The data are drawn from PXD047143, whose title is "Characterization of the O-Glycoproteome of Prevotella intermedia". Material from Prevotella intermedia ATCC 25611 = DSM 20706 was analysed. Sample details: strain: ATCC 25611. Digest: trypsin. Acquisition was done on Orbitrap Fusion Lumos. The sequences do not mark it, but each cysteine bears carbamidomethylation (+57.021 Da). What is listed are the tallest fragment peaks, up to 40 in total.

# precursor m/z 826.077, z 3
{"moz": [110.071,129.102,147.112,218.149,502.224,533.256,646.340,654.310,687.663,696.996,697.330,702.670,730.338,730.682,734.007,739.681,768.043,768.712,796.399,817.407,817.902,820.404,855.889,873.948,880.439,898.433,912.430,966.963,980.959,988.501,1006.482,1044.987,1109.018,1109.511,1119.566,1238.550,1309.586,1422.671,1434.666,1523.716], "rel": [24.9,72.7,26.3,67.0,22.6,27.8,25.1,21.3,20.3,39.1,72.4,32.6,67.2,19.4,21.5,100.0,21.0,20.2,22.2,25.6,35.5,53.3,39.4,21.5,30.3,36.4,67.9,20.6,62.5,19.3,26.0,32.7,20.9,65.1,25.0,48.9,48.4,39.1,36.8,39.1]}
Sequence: TREDLDEQQREYFLHQQIK, probability 90%
PTMs: none
Formula: C107H166N32O36
Monoisotopic mass: 2475.2142 Da
Intensity explained: 34%
Bonds covered: 8 of 18
Peak assignments: imm H at 110.071, y_1-H2O at 129.102, y_1 at 147.112, b_4 at 502.224, b_6 at 730.338, precursor-NH3(3+) at 820.404, b_13(2+) at 855.889, y_13(2+) at 873.948, b_14(2+) at 912.430, b_15(2+) at 980.959, b_16(2+) at 1044.987, b_17(2+) at 1109.018